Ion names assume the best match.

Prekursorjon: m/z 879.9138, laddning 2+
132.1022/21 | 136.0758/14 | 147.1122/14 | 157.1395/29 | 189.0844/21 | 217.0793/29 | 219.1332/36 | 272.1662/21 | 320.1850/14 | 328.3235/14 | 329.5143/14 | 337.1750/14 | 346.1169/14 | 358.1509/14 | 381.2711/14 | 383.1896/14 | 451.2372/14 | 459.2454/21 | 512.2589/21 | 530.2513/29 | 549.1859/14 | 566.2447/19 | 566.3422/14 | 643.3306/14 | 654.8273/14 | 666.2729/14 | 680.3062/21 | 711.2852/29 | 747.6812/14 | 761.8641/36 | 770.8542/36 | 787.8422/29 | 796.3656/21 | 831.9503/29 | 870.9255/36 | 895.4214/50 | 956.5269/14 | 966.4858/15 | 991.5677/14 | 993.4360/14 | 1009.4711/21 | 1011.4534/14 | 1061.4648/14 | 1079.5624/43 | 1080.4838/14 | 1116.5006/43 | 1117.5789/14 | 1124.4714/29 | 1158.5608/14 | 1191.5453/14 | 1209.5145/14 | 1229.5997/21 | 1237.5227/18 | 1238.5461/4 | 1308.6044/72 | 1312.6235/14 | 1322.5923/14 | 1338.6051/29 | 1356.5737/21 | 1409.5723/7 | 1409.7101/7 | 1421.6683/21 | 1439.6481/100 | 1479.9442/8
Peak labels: y1 +L 132.10, y2 +S 219.13, y3 +T 320.19, y5 +DM 566.24, y10 1116.50, y11 +L 1229.60, y14++ +SEE 787.84, b5 530.25, b6 +L 643.33, b8 +DH 895.42, b12 1308.60, b13 +M 1439.65, b14++ +T 770.85, b4-H2O 383.19, precursor-H2O++ 870.93
Proposed peptide: AISEELDHALNDMTSL
Assignment confidence: 0.50
Competing matches: AISEELDHALNDMTSI (0.50)
The sequence fits with Ile and with Leu.
Measured neutral mass: 1757.813 Da

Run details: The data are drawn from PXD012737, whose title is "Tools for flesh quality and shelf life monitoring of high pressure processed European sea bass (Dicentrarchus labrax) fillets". This one is from Dicentrarchus labrax. Myofibrillar (Tris/DTT/SDS) or sarcoplasmic (Tris) muscle extracts, acrylamide alkylation, short-GeLC in-gel trypsin digestion, C18 cleanup; nanoLC ChromXP C18 45 min gradient, TripleTOF 5600, IDA library of pooled mixture then SWATH per pool. Conditions of this sample: run type: pooled QC. Digestion protease: trypsin. Instrument = TripleTOF 5600.